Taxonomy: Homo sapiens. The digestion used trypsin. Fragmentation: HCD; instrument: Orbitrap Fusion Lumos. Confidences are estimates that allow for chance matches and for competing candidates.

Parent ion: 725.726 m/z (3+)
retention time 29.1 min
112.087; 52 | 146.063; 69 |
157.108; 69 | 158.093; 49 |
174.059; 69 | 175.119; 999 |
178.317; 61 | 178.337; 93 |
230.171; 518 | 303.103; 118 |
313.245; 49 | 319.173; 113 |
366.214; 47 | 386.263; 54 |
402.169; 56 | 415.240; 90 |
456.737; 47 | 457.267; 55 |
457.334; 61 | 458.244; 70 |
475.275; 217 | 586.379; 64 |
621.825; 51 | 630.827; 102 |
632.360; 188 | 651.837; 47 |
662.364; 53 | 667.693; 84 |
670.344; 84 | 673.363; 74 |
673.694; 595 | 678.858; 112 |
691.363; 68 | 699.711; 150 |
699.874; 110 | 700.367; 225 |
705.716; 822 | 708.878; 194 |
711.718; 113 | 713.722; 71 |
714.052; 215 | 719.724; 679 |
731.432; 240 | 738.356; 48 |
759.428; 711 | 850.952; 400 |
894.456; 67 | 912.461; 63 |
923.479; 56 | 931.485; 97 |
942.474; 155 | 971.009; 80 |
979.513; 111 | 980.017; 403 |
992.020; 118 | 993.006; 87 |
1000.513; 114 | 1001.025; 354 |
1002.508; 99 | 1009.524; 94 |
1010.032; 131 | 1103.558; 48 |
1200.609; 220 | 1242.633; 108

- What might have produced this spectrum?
  - [+42.0106]-MEVK[+229.1629]PPPGRPQPDSGRR	confident

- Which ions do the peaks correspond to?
  112.087: immonium R-NH3 | 146.063: a1+ | 157.108: y1-H2O+ | 158.093: y1-NH3+ | 174.059: b1+ | 175.119: y1+ | 230.171: intact tag | 303.103: b2+ | 402.169: b3+ | 456.737: y8++ | 457.267: y4-H2O+ | 457.334: internal VK[+229.1629] | 458.244: y4-NH3+ | 475.275: y4+ | 586.379: internal EVK[+229.1629] | 632.360: b9++ | 651.837: y12-NH3++ | 699.874: y13-H2O++ | 700.367: y13-NH3++ | 708.878: y13++ | 719.724: p-H2O+++ | 731.432: a4+ | 759.428: b4+ | 850.952: b13++ | 894.456: b14++ | 912.461: y8+ | 992.020: b16-H2O++ | 1001.025: b16++